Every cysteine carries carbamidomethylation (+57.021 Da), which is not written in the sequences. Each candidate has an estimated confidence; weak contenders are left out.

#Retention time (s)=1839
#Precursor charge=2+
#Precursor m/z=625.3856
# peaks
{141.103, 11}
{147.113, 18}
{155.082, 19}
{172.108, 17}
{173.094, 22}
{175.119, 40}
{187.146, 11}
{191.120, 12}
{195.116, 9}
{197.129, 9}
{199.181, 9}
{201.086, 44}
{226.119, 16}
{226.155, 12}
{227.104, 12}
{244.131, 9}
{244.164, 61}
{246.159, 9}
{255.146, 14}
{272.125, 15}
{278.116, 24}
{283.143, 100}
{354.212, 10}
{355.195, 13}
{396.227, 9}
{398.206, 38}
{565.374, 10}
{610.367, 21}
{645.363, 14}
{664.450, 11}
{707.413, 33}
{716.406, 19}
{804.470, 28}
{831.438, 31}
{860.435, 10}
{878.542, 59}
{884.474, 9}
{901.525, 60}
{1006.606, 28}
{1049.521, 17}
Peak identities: 147.113 y1; 226.155 y2-H2O; 244.164 y2; 354.212 y3-H2O; 355.195 y3-NH3; 565.374 b5; 664.450 b6; 878.542 b8; 1006.606 b9
Candidate sequences:
* RLPVVVVDQPK | 0.99
Modified residues: none
Chemical formula: C57H100N16O15
Calculated mass: 1248.7554 Da
Mass error: +1.0 ppm
Backbone bonds with an ion: 5 of 10
Source protein: HTH-type transcriptional regulator Rv3575c (Rv3575c, P96857)
Residues the ladder does not order: R1-V5, V7-D8

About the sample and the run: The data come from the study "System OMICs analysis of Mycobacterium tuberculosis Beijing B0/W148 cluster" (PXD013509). The sample comes from Mycobacterium tuberculosis. The sample: material: cells; medium: Middlebrook 7H9 with OADC; extract: whole-cell lysate, in-gel trypsin digest. For digestion, trypsin was used. For these measurements the instrument was Q Exactive.